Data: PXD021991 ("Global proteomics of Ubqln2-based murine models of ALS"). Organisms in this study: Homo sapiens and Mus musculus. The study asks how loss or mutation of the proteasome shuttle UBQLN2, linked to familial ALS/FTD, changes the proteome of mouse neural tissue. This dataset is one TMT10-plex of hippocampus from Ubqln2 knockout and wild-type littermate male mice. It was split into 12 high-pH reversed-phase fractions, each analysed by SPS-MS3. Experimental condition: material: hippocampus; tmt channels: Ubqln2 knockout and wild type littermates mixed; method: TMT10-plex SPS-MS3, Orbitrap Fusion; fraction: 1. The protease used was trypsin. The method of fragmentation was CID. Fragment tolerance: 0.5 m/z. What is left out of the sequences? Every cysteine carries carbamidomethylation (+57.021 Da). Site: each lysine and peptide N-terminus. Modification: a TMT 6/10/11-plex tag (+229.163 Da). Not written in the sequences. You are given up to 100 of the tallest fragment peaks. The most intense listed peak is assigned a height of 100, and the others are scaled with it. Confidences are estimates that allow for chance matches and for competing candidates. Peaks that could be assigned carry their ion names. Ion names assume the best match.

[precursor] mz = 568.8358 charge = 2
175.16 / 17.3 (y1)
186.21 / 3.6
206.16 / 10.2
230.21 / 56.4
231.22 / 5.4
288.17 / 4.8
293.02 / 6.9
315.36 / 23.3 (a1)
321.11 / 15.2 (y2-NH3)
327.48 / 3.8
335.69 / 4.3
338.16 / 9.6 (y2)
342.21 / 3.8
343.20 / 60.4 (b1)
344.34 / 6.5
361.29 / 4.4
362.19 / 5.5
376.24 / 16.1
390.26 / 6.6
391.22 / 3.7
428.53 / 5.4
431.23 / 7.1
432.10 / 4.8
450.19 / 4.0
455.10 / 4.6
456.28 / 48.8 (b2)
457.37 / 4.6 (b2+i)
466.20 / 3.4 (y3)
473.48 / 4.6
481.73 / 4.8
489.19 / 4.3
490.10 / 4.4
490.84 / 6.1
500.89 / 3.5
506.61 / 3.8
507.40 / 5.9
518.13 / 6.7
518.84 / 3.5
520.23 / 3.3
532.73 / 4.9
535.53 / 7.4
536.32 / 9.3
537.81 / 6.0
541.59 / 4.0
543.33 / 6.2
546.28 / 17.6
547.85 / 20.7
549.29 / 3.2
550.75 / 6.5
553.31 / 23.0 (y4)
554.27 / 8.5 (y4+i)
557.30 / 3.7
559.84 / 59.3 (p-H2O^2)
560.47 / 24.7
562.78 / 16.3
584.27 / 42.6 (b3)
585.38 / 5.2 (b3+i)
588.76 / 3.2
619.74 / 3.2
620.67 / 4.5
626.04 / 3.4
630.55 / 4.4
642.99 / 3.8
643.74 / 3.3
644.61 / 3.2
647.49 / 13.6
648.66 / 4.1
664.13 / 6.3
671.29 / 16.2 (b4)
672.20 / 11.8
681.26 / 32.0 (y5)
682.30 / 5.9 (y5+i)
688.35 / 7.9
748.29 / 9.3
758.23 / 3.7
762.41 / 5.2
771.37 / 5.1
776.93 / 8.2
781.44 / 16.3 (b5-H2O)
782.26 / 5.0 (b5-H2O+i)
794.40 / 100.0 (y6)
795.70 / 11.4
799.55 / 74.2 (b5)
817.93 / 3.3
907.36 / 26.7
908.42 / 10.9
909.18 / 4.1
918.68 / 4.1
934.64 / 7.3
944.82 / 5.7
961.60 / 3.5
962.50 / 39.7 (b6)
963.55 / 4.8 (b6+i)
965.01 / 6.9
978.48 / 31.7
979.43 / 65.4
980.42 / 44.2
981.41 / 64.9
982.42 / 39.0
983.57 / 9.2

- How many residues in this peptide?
  A total of 7 residues.

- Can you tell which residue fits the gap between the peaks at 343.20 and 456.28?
  Observed difference: 113.08. Matching residue: leucine or isoleucine (L/I). Residue mass: 113.08.

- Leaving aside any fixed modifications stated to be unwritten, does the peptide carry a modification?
  None to report.

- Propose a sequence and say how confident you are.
    LLQSQYR (99%)

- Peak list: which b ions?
  b1, b2, b3, b4, b5 and b6.

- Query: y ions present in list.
  y1, y2, y3, y4, y5 and y6.